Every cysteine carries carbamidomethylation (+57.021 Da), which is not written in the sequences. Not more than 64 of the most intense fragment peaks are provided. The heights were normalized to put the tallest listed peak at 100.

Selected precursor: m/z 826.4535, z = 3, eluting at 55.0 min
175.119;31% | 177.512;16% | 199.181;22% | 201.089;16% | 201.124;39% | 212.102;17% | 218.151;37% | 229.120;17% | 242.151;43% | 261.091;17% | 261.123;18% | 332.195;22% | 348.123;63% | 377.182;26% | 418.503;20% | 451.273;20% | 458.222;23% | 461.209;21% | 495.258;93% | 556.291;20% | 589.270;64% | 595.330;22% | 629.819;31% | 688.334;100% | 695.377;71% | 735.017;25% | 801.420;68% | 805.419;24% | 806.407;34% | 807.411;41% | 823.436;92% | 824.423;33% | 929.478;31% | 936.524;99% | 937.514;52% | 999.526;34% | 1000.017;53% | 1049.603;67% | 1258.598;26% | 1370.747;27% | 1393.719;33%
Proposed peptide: AEM(+15.99)LQVLQSLEAVLIQTVYNAK
ID confidence: 99%
PTMs: oxidation on M3
Elemental formula: C110H185N27O35S
Theoretical neutral mass: 2476.3247 Da
Error: +5.6 ppm
Explained intensity: 63%
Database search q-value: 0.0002
Observed mass: 2476.339 Da
Labelled peaks:
218.151	y(2) +AK
332.195	y(3) +N
495.258	y(4) +Y
695.377	y(6) +TV
823.436	y(7) +Q
936.524	y(8) +I
1049.603	y(9) +L
201.089	b(2) +AE
348.123	b(3) +M(+15.99)
461.209	b(4) +L
589.270	b(5) +Q
688.334	b(6) +V
801.420	b(7) +L
929.478	b(8) +Q
201.124	y(2)-NH3
805.419	y(7)-H2O
806.407	y(7)-NH3
242.151	LQ internal
377.182	VYN internal

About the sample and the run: organism=Sus scrofa domesticus. The sample: material: decellularized heart extracellular matrix hydrogel. The peptides come from proteins digested with trypsin. Precursors were fragmented using HCD; instrument: Q Exactive HF.